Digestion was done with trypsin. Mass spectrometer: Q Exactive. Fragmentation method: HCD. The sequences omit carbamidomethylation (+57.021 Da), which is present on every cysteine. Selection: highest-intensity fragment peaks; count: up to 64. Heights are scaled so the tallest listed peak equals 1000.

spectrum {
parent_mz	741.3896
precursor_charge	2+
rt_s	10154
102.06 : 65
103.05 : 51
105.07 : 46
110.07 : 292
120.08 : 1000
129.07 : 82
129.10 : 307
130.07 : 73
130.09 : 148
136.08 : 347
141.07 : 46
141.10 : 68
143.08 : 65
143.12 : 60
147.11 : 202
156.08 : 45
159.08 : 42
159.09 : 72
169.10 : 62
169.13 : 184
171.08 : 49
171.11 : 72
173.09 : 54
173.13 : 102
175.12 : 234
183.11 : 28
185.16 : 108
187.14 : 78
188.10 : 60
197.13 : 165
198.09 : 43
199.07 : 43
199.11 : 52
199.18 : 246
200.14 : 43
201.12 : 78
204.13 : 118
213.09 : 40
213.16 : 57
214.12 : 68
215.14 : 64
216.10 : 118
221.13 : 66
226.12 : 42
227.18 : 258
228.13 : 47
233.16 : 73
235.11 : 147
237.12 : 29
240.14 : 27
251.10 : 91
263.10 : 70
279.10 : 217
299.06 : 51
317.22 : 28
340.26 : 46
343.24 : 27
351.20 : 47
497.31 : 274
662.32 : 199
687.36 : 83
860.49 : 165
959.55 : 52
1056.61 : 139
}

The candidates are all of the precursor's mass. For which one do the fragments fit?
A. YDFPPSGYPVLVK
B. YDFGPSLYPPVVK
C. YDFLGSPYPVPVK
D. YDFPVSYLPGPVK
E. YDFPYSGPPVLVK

Candidate D, YDFPVSYLPGPVK.

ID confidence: 99%
Matched peaks:
120.08	imm(F)
136.08	imm(Y)
129.10	y1-H2O
497.31	y5
279.10	b2
147.11	y1
860.49	y8
130.09	y1-NH3
1056.61	y10
251.10	a2
959.55	y9
351.20	internal PGPV
343.24	y3